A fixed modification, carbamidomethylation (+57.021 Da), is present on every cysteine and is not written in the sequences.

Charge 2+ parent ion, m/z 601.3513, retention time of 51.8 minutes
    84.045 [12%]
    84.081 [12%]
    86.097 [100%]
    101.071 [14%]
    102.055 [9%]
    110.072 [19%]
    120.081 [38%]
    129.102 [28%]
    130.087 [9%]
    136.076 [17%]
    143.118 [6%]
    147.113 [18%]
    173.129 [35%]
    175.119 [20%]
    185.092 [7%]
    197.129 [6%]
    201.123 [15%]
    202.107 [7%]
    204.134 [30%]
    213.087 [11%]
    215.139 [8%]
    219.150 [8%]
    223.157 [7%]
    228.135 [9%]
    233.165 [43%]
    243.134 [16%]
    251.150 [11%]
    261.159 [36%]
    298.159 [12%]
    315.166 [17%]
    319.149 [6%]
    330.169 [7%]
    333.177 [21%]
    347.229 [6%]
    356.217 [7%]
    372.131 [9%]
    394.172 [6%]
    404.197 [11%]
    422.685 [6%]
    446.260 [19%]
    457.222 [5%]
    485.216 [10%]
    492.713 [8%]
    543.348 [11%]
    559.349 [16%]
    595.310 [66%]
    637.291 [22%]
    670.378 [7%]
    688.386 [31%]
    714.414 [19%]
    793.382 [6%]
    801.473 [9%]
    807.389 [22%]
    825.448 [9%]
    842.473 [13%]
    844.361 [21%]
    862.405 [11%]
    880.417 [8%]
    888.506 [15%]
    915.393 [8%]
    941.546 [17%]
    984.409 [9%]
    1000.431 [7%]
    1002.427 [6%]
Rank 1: LFVQGNPVTVK (prob. 0.99)
Mods: none
Precursor mass error: +1.2 ppm
Share of listed intensity explained: 37%
Source protein: 4-hydroxy-tetrahydrodipicolinate synthase (Esi_0312_0024, D7FWT1)
Position in protein: 322-332
Neutral mass: 1200.688 Da
What each peak is:
imm(Q-NH3)	84.05
imm(K-NH3)	84.08
imm(L/I)	86.10
imm(Q)	101.07
imm(F)	120.08
y(1)-H2O	129.10
y(1)-NH3	130.09
y(1)	147.11
a(2)	233.17
b(2)	261.16
y(3)	347.23
y(5)	543.35
y(7)	714.41
y(8)-NH3	825.45
y(8)	842.47
y(9)	941.55
Further peaks fit a co-eluting peptide: HIEEQVGSIPDPWHR, charge 3, m/z 600.63; its peaks: y(1) 175.12, b(2) 251.15, y(4) 595.31, b(5) 637.29, b(7) 793.38, y(6) 807.39, b(8) 880.42

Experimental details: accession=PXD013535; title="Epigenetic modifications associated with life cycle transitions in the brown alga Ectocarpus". Species of origin: Ectocarpus siliculosus. Sample conditions: strain: Ec32; material: histones from isolated nuclei; extract: acid-extracted histones, SDS-PAGE gel band, protease digest. Enzyme used for proteolysis: trypsin. Instrument: Q Exactive HF-X, HCD.